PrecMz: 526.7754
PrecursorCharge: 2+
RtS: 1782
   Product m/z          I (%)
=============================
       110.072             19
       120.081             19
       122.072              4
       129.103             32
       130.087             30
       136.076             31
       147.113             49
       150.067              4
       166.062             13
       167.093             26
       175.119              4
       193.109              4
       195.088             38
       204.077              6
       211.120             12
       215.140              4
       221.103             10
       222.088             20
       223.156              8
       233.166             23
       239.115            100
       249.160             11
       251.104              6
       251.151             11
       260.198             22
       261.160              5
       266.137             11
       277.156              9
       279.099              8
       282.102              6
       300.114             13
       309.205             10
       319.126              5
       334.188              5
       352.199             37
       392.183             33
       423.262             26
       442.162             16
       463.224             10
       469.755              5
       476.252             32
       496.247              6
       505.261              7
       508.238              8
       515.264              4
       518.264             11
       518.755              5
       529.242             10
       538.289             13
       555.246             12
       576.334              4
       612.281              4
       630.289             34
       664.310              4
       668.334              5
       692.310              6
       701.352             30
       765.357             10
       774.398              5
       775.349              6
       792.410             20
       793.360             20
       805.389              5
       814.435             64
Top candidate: THLYDYLK
Match confidence: 0.99
Monoisotopic mass: 1051.5338 Da
Intensity explained: 70%
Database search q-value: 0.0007
What each peak is: 110.07 imm. H; 129.10 y1-H2O; 130.09 y1-NH3; 136.08 imm. Y; 147.11 y1; 211.12 a2; 221.10 b2-H2O; 223.16 int. HL-CO; 239.12 b2; 249.16 int. LY-CO; 251.10 int. YD-CO; 251.15 int. HL; 260.20 y2; 277.16 int. LY; 279.10 int. YD; 334.19 b3-H2O; 352.20 b3; 392.18 int. LYD; 423.26 y3; 442.16 int. YDY; 476.25 y7++; 515.26 b4; 518.26 precursor-NH3++; 529.24 int. HLYD; 538.29 y4; 555.25 int. LYDY; 612.28 b5-H2O; 630.29 b5; 701.35 y5; 765.36 a6; 775.35 b6-H2O; 793.36 b6; 814.44 y6

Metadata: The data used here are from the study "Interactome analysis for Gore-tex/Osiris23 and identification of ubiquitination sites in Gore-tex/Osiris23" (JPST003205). Sample organism: Drosophila melanogaster. Recorded for this sample: strain: Schneider 2 (S2) cells; material: cultured cells; medium: Sf-900II serum-free medium. The digesting enzyme was trypsin.